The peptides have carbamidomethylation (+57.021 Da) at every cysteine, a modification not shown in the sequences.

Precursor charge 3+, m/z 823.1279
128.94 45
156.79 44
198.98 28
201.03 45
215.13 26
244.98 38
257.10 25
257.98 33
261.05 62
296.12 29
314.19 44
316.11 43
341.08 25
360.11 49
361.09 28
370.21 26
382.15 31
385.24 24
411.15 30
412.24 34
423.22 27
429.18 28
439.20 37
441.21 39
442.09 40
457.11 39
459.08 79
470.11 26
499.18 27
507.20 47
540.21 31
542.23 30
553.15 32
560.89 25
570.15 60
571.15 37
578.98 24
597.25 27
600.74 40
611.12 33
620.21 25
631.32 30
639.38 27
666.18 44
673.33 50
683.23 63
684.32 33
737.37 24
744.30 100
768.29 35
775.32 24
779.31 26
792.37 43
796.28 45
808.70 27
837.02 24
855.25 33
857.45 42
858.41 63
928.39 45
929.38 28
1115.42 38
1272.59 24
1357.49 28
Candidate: AGQSLLIIAEDIEGEALATLVVNK (firm, 99%)
Modified residues: none
Chemical formula: C109H187N27O37
Calculated mass: 2466.3581 Da
Precursor error: +1.5 ppm
Share of listed intensity explained: 38%
Bond coverage: 13 of 23
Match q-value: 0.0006
Protein match: Chaperonin GroEL 1 (groEL1, Q119S1)
Residues: 241-264
Taxon: Trichodesmium erythraeum
Peak assignments: 261.05: y2, 360.11: y3, 459.08: y4, 673.33: y6, 744.30: y7, 857.45: y8, 928.39: y9, 128.94: b2, 257.10: b3, 457.11: b5, 570.15: b6, 683.23: b7, 796.28: b8, 441.21: y4-H2O, 553.15: b6-NH3, 779.31: b8-NH3, 429.18: y8++ or a5, 684.32: b7 isotope, 929.38: y9 isotope

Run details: The sample was taken from Trichodesmium erythraeum IMS101. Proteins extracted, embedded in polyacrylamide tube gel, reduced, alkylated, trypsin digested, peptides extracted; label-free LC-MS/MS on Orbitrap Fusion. Conditions of this sample: strain: IMS101. The peptides come from proteins digested with trypsin. Instrument: Orbitrap Fusion. The fragment scans are low resolution (about ±0.5 m/z).